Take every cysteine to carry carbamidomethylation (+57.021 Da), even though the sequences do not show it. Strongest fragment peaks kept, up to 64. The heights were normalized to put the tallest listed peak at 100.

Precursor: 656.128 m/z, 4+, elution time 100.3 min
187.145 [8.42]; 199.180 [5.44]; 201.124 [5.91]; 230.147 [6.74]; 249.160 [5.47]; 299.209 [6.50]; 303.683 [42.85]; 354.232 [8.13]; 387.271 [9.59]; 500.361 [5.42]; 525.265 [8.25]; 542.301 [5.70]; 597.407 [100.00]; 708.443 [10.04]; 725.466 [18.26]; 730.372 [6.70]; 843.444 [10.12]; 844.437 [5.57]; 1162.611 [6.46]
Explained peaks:
- 201.124: int SI
- 230.147: b2
- 299.209: y5 2+
- 387.271: y3
- 500.361: y4
- 597.407: y5
- 708.443: y6-NH3
- 725.466: y6
- 730.372: b6
- 843.444: b7
Assignment: TKELEELAQSIKENGLIQPIIVR, probability 90%
Formula: C116H201N31O37
Matched intensity: 65%
Bonds covered: 7 of 22
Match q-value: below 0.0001
Protein match: ParB/RepB/Spo0J family partition protein (IGS65_007605, A0AAX1K1B7)
Neutral mass: 2620.483 Da
Residues whose order the peaks leave open: T1-K2, E3-E6, A8-I17, I21-R23

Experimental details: Sample from Streptococcus mutans serotype C. Digestion protease: trypsin. Instrument = Q Exactive HF.